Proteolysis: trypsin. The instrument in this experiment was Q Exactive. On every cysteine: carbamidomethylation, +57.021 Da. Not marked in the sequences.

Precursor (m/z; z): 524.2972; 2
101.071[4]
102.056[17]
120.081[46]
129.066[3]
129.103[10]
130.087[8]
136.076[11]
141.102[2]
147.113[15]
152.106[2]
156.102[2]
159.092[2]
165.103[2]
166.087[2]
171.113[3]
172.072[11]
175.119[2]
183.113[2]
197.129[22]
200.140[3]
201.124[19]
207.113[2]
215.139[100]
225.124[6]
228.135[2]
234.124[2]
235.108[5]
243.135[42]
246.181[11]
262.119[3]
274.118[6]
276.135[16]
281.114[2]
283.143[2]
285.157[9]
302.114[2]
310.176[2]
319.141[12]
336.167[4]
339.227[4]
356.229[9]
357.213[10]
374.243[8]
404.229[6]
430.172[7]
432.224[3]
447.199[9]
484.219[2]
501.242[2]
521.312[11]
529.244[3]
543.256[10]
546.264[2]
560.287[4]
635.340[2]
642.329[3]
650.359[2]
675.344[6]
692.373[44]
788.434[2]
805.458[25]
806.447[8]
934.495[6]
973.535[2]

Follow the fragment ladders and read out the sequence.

Taking the precursor at m/z 524.2972 with its charge of 2+, we get a neutral mass of 1046.580 Da.

y ladder (C-terminus first), start = water + proton (19.018):
y1 147.113: +128.095 = K
y2 246.181: +99.068 = V
y3 374.243: +128.062 = Q
y4 521.312: +147.069 = F
y6 692.373: +171.061 = a gap that may be G + N (this step gives no order)
y7 805.458: +113.085 = L/I
y8 934.495: +129.037 = E
Last y -> MH+ (whole peptide): 113.09 = L/I

The steps fix LEL(171.061 Da)FQVK, where a mass stands for residues that they leave open. Each L may be isoleucine.

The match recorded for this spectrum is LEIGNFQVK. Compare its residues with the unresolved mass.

- GN: calculated 171.064, observed 171.061
Peptide mass: 1046.576 Da (calculated).

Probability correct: 99%
Annotation: 101.07 = imm. Q, 102.06 = imm. E, 120.08 = imm. F, 129.10 = y1-H2O, 130.09 = y1-NH3, 147.11 = y1, 171.11 = IG internal, 172.07 = GN internal, 200.14 = QV-CO internal, 215.14 = a2, 225.12 = b2-H2O, 228.14 = QV internal, 234.12 = NF-CO internal, 243.14 = b2, 246.18 = y2, 262.12 = NF internal, 276.14 = FQ internal, 285.16 = IGN internal, 319.14 = GNF internal, 356.23 = y3-H2O, 357.21 = y3-NH3, 374.24 = y3, 432.22 = IGNF internal, 447.20 = GNFQ internal, 521.31 = y4, 675.34 = y6-NH3, 692.37 = y6, 788.43 = y7-NH3, 805.46 = y7, 934.50 = y8